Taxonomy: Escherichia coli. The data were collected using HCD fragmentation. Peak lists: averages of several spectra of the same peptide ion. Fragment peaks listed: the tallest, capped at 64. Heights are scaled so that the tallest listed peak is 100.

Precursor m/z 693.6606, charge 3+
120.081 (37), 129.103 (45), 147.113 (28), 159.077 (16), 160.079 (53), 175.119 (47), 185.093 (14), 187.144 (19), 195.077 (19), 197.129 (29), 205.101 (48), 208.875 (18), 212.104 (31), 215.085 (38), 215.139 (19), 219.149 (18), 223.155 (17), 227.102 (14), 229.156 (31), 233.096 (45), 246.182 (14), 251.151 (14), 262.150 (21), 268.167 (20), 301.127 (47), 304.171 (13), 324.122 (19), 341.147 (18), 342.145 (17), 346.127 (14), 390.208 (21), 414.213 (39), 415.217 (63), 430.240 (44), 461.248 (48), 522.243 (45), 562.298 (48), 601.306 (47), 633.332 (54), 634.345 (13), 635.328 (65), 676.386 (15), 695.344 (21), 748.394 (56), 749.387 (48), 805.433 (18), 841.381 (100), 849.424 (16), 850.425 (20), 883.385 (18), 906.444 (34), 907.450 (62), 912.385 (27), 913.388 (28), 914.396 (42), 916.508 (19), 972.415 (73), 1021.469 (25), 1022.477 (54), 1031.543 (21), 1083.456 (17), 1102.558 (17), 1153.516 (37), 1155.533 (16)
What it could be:
1. AANHQIIGSSQMY[+44.9851]ATAQSR | 99%
PTMs: nitration on Y13; Theoretical neutral mass: 2077.9599 Da; Organism: Escherichia coli
Interpreted peaks: 175.119 -> y1+; 262.150 -> y2+; 390.208 -> y3+; 461.248 -> y4+; 562.298 -> y5+; 633.332 -> y6+; 841.381 -> y7+; 972.415 -> y8+; 522.243 -> b5+; 635.328 -> b6+; 805.433 -> b8+; 1083.456 -> y9-NH3+; 634.345 -> y6+ M+1